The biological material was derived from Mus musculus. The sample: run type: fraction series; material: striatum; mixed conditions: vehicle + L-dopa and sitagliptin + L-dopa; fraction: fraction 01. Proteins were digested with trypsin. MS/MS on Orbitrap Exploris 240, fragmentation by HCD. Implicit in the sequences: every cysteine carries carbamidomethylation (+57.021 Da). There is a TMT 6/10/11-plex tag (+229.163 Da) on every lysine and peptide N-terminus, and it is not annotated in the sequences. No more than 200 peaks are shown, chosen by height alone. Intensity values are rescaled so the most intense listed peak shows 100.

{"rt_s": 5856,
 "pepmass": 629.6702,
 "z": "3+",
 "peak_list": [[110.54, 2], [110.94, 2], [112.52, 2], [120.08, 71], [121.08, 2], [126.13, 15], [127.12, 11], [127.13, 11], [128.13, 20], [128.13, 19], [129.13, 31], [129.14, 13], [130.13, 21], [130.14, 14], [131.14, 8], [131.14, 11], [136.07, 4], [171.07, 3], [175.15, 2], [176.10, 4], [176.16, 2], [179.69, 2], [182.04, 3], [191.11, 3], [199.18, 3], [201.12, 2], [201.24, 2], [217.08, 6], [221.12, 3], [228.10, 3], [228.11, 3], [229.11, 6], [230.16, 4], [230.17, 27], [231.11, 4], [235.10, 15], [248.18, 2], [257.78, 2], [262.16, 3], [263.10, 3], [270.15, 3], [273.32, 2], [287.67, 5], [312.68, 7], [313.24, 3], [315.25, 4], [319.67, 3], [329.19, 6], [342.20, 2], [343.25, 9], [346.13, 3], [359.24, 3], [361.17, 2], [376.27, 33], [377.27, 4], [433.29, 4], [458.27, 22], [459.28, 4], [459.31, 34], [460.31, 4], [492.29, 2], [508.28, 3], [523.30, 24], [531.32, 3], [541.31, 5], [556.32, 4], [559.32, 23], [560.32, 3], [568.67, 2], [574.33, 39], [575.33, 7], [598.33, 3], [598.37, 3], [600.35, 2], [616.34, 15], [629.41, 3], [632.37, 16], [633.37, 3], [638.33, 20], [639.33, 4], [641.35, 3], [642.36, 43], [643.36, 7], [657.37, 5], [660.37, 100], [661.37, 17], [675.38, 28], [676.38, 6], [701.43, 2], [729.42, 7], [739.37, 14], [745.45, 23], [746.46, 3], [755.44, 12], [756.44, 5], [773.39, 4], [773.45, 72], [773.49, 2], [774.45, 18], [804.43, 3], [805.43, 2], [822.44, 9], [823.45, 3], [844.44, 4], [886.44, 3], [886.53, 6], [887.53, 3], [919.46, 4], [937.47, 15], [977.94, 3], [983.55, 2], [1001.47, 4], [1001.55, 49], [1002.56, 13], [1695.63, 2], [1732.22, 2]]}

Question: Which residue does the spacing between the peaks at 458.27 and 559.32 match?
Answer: For a gap of 101.05, the match is threonine (T), with residue mass 101.05.

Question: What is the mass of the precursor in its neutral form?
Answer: (m/z − 1.00728) × 3 = 1885.989 Da.

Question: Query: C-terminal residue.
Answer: Lysine, written K.

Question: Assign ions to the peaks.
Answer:
120.08	immonium F
121.08	immonium F M+1
126.13	tag reporter
127.12	tag reporter
127.13	tag reporter
128.13	tag reporter
128.13	tag reporter
129.13	tag reporter
129.14	tag reporter
130.13	tag reporter
130.14	tag reporter
131.14	tag reporter
131.14	tag reporter
201.12	int(ID-CO)
217.08	int(DT)
229.11	int(ID)
230.16	y2-CH4SO++
230.17	intact tag
235.10	int(DF-CO)
262.16	y2++
263.10	int(DF)
287.67	y3-CH4SO++
315.25	a1
319.67	y3++
342.20	int(LID)
343.25	b1
359.24	y1-NH3
376.27	y1
377.27	y1 M+1
458.27	b2
459.28	b2 M+1
459.31	y2-CH4SO
460.31	y2-CH4SO M+1
523.30	y2
531.32	a3
541.31	b3-H2O
559.32	b3
560.32	b3 M+1
574.33	y3-CH4SO
575.33	y3-CH4SO M+1
632.37	a4
633.37	a4 M+1
638.33	y3
639.33	y3 M+1
642.36	b4-H2O
643.36	b4-H2O M+1
660.37	b4
661.37	b4 M+1
675.38	y4-CH4SO
676.38	y4-CH4SO M+1
739.37	y4
745.45	a5
746.46	a5 M+1
755.44	b5-H2O
756.44	b5-H2O M+1
773.45	b5
774.45	b5 M+1
822.44	y5-CH4SO
823.45	y5-CH4SO M+1
886.44	y5
886.53	b6
887.53	b6 M+1
937.47	y6-CH4SO
983.55	b7-H2O
1001.47	y6
1001.55	b7
1002.56	b7 M+1

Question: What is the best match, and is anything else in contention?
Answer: LDTTLIDFTDM(+15.99)K (confidence 99%)

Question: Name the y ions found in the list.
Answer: y1, y2, y3, y4, y5 and y6.

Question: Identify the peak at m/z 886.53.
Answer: It is b6 at m/z 886.53: the first 6 residues (LDTTLI), charge 1+.

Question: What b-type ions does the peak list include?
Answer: b1, b2, b3, b4, b5, b6 and b7.